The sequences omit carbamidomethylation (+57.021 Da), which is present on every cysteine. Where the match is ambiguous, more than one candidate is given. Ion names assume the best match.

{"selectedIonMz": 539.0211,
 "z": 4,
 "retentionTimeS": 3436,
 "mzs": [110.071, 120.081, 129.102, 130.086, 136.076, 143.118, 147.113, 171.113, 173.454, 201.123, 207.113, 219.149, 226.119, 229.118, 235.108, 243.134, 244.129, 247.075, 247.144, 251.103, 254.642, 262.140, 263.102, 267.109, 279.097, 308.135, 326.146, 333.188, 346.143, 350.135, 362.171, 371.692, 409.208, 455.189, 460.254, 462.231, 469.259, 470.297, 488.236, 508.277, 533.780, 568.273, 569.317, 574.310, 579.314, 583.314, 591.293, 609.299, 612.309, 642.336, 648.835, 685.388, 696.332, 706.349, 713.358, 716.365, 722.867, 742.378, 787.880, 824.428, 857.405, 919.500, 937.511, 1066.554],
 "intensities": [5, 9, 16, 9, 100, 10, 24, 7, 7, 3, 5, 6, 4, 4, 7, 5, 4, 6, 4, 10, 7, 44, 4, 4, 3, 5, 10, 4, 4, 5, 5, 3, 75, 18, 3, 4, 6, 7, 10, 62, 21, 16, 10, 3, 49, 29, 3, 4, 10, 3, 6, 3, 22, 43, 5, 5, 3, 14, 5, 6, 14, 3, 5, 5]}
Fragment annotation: 110.071 (immonium H), 120.081 (immonium F), 129.102 (y1-H2O), 130.086 (y1-NH3), 136.076 (immonium Y), 143.118 (internal AV-CO), 147.113 (y1), 171.113 (internal AV), 201.123 (internal EV-CO), 207.113 (internal YA-CO), 219.149 (internal VF-CO), 229.118 (internal EV), 235.108 (internal YA), 243.134 (internal EI), 244.129 (y2-H2O), 247.075 (internal MD), 247.144 (internal VF), 251.103 (internal DY-CO), 254.642 (y4²⁺), 262.140 (y2), 263.102 (internal FD), 267.109 (internal HE), 279.097 (internal DY), 308.135 (b3-H2O), 326.146 (b3), 346.143 (internal VMD), 350.135 (internal DYA), 362.171 (internal VFD), 371.692 (y6²⁺), 409.208 (y3), 455.189 (b4), 460.254 (b8-H2O²⁺), 469.259 (b8²⁺), 470.297 (internal KIEV), 508.277 (y4), 533.780 (b9²⁺), 568.273 (b5), 574.310 (b10-H2O²⁺), 579.314 (y5), 583.314 (b10²⁺), 648.835 (b11²⁺), 696.332 (b6), 706.349 (b12²⁺), 742.378 (y6), 787.880 (b13²⁺), 824.428 (b7), 857.405 (y7), 919.500 (b8-H2O), 937.511 (b8), 1066.554 (b9)
Best match: TSHEIQKIEVMDYAVFDK (confidence 99%)
Molecular formula: C96H149N23O31S; Calculated mass: 2152.0511 Da; Share of listed intensity explained: 91%; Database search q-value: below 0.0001; Protein match: Pyruvate-ferredoxin/flavodoxin oxidoreductase (por, A0AA86AQI5); Position in protein: 176-193; Species: Sulfurospirillum multivorans; Order taken from the database: T1-H3

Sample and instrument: Organisms in this study: Sulfurospirillum multivorans and Sulfurospirillum cavolei NBRC 109482. The sample: material: cells; extract: crude extract, short SDS gel cleanup. Protein cleavage by trypsin. Mass spectrometer: Orbitrap Fusion. Fragmentation method: HCD.